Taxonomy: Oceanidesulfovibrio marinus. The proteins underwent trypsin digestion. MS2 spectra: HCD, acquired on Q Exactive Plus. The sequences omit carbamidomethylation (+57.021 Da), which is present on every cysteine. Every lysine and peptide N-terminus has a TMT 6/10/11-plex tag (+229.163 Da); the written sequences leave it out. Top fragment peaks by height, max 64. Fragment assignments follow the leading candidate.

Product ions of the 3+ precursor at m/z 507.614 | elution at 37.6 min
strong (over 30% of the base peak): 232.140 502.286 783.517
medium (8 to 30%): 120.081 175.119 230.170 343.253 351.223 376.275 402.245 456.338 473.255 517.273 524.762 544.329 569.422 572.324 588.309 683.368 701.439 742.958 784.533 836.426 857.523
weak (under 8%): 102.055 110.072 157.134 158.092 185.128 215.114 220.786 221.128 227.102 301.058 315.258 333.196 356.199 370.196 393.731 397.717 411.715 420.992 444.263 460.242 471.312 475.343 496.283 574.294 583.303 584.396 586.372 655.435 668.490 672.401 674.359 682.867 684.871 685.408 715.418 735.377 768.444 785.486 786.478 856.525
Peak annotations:
mz,ion
102.055,imm. E
120.081,imm. F
158.092,y1-NH3
175.119,y1
230.170,tag ion
402.245,y3
473.255,b2
517.273,y4
544.329,a3
572.324,b3
588.309,y5
685.408,b4
735.377,y6
768.444,b5-H2O
836.426,y7
Best hit: ENVLTFAN[+0.9840]NIR
ID confidence: 99%
Calculated mass: 1519.8197 Da | From protein: DNA gyrase subunit B (gyrB, A0A6P1ZNB8) | Residues: 264-274 | Protein's organism: Oceanidesulfovibrio marinus